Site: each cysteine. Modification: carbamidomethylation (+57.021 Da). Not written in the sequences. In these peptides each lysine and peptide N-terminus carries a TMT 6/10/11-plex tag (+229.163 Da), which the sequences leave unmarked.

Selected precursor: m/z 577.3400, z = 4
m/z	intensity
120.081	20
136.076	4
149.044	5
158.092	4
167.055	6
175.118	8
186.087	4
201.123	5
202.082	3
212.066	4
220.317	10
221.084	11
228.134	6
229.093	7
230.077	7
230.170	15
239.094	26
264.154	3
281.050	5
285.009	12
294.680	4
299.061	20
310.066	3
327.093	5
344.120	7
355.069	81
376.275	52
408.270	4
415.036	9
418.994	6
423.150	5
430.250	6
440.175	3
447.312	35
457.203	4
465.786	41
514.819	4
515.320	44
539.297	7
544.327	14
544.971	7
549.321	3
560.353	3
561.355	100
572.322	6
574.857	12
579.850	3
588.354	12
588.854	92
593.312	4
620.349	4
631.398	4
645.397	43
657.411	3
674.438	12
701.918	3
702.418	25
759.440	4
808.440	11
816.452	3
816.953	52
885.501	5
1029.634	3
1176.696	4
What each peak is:
- 561.36: y3+
- 588.85: b6++
- 816.95: b10++
- 376.28: y1+
- 515.32: b5++
- 645.40: b7++
- 465.79: b4++
- 447.31: y2+
- 702.42: b8++
- 120.08: imm(F)
- 230.17: cleaved tag
- 544.33: y3-NH3+
- 674.44: y4+
- 808.44: b10-NH3++
- 344.12: int NND
- 230.08: int ND
- 229.09: int NN
- 228.13: int LN
- 885.50: y6-H2O+
- 408.27: b3++
- 759.44: b9++
- 158.09: int NA-CO
- 457.20: int LNND
- 186.09: int NA
- 1176.70: b6+
- 657.41: y4-NH3+
- 1029.63: b5+
- 579.85: b6-H2O++
- 202.08: int ND-CO
Suggested sequence: KVEDVFLNNDINAK (confidence 0.99)
Monoisotopic mass: 2305.3250 Da; Precursor error: +2.5 ppm; Bonds covered: 11 of 13; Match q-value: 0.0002; Source protein: Deoxyguanosinetriphosphate triphosphohydrolase (E8L03_12505, A0ABX6NGE6); Location: 96-109; Measured neutral mass: 2305.331 Da

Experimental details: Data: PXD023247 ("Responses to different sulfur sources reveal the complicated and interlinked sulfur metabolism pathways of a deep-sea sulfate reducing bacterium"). Organism: Oceanidesulfovibrio marinus. Digestion was done with trypsin. Fragmentation: HCD; instrument: Q Exactive Plus.